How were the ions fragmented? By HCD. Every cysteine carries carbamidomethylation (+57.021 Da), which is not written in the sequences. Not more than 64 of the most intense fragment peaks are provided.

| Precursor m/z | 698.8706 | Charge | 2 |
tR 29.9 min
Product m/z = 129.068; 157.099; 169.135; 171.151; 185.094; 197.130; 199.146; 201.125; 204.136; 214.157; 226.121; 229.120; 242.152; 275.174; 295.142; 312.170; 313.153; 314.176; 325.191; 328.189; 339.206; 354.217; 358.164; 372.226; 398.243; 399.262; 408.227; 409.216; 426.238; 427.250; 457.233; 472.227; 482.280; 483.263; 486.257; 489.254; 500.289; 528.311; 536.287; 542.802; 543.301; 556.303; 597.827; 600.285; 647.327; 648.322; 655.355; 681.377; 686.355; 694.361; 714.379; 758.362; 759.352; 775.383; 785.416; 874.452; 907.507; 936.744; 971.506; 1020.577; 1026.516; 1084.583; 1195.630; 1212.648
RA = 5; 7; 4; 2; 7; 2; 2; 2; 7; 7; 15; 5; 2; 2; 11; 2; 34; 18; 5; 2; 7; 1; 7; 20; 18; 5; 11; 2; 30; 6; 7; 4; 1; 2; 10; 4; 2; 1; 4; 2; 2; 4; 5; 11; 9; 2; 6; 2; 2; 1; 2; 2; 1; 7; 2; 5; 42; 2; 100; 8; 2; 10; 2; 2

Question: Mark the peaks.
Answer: 129.07 = internal AG, 157.10 = a2, 169.14 = internal PV-CO, 185.09 = b2, 197.13 = internal PV, 204.14 = y2, 214.16 = internal QL-CO, 226.12 = internal PQ, 242.15 = internal QL, 275.17 = y3, 295.14 = b3-H2O, 313.15 = b3, 325.19 = internal PVQ, 339.21 = internal PQL, 354.22 = y4-H2O, 372.23 = y4, 398.24 = a4, 408.23 = b4-H2O, 409.22 = b4-NH3, 426.24 = b4, 472.23 = internal PVQM[Oxidation], 483.26 = y5-NH3, 486.26 = y9++, 500.29 = y5, 542.80 = y10++, 543.30 = y10++ 13C, 600.29 = internal PVQM[Oxidation]Q, 647.33 = y6, 655.36 = y12++, 758.36 = y7-NH3, 775.38 = y7, 874.45 = y8, 907.51 = y9-CH4SO, 971.51 = y9, 1084.58 = y10, 1195.63 = y11-NH3, 1212.65 = y11

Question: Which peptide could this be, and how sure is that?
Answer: SPQLPVQM[Oxidation]QPAGK 99%